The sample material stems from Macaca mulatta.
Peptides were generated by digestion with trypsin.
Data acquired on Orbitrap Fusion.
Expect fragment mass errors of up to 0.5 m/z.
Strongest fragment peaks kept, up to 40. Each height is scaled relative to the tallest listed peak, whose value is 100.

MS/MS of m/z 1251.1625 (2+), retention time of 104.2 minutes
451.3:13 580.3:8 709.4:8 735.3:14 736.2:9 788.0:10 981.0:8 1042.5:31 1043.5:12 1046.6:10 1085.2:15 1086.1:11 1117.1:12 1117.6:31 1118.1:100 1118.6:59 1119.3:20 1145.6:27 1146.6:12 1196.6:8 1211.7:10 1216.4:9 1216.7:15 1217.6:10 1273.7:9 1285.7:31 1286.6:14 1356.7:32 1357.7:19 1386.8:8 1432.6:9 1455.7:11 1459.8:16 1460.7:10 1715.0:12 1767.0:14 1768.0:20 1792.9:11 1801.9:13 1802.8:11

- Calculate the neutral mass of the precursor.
  The neutral mass is 2500.310 Da, from (m/z − 1.00728) × 2.

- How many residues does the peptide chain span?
  The peptide is 16 residues long.

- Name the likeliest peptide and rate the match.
  (+304.21)-GPQIC(+57.02)WVAGWGYIEEK(+304.21) (confidence 0.99)

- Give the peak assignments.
  m/z 451.3: y1 +K(+304.21)
m/z 580.3: y2 +E
m/z 709.4: y3 +E
m/z 1042.5: y6 +GYI
m/z 1285.7: y8 +GW
m/z 1356.7: y9 +A
m/z 1455.7: y10 +V
m/z 1801.9: y12 +C(+57.02)W
m/z 1046.6: b6
m/z 1145.6: b7 +V
m/z 1216.7: b8 +A
m/z 1273.7: b9 +G
m/z 1459.8: b10 +W
m/z 1792.9: b13 +GYI
m/z 1117.6: a7
m/z 1043.5: y6 13C
m/z 1146.6: b7 13C
m/z 1217.6: b8 13C
m/z 1286.6: y8 13C
m/z 1357.7: y9 13C
m/z 1460.7: b10 13C
m/z 1802.8: y12 13C